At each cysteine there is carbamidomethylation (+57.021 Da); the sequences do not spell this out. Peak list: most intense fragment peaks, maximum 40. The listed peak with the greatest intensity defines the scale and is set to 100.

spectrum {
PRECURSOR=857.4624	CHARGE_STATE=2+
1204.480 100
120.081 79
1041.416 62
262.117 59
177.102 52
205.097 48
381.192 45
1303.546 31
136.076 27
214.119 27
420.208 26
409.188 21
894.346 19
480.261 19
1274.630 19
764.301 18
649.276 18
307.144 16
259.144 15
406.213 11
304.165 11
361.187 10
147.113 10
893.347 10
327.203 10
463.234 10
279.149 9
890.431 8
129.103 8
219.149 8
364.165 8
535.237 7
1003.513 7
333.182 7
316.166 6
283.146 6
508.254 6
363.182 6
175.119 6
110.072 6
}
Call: VNILGDVIDQGSTNLR - 0.90
Modified residues: none | Molecular formula: C72H124N22O26 | Calculated monoisotopic mass: 1712.9057 Da | Precursor mass error: +2.6 ppm | Bonds covered: 6 of 15 | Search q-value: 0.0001 | Source protein: Adducin 3 (gamma) a (add3a, A0A2R8Q5P5) | Location: 192-207 | Species: Danio rerio | Neutral mass: 1712.910 Da
Peaks accounted for: y(1) +R = 175.119, y(8) = 890.431, y(9) +I = 1003.513, y(12) +GDV = 1274.630, b(2) +VN = 214.119, b(3) +I = 327.203

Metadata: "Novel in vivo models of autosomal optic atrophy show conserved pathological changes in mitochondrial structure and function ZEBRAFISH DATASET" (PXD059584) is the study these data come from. The biological source of the sample is Danio rerio. 25 larval heads lysed in LYSE buffer with beads and sonication; iST kit (PreOmics) digestion; C18 nano-LC (Ultimate 3000 RSLCnano) on Q Exactive, HCD; MaxQuant label-free quantification. Conditions of this sample: material: larval heads. The peptides result from digestion with trypsin. Instrument used: Q Exactive. Multiply charged fragments may be listed at their singly charged m/z, since the data were charge-deconvoluted.